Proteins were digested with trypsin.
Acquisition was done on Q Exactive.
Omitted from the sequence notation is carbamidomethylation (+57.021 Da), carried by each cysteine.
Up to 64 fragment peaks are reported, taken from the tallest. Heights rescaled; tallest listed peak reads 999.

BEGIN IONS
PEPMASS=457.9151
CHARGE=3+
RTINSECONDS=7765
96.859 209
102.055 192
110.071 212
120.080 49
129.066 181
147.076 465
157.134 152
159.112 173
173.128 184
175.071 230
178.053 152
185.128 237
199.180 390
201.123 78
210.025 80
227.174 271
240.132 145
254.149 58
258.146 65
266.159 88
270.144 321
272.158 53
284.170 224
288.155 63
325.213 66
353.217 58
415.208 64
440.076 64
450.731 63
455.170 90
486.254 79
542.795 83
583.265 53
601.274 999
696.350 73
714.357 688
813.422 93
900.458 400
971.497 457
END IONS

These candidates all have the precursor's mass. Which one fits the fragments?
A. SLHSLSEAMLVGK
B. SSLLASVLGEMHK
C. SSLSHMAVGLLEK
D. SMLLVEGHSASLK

B = SSLLASVLGEMHK. Totals of matched b and y ions: 1 for A, 12 for B, 3 for C and 0 for D.

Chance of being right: 99%
Fragment annotation: immonium E at 102.055 | immonium H at 110.071 | a2 at 147.076 | LA-CO internal at 157.134 | SL-CO internal at 173.128 | b2 at 175.071 | LA internal at 185.128 | LL-CO internal at 199.180 | SL internal at 201.123 | LL internal at 227.174 | ASV-H2O internal at 240.132 | LAS-H2O internal at 254.149 | ASV internal at 258.146 | y2-H2O at 266.159 | b3-H2O at 270.144 | LAS internal at 272.158 | y2 at 284.170 | b3 at 288.155 | y3 at 415.208 | y8++ at 450.731 | GEMH internal at 455.170 | y9++ at 486.254 | y10++ at 542.795 | y5-H2O at 583.265 | y5 at 601.274 | y6-H2O at 696.350 | y6 at 714.357 | y7 at 813.422 | y8 at 900.458 | y9 at 971.497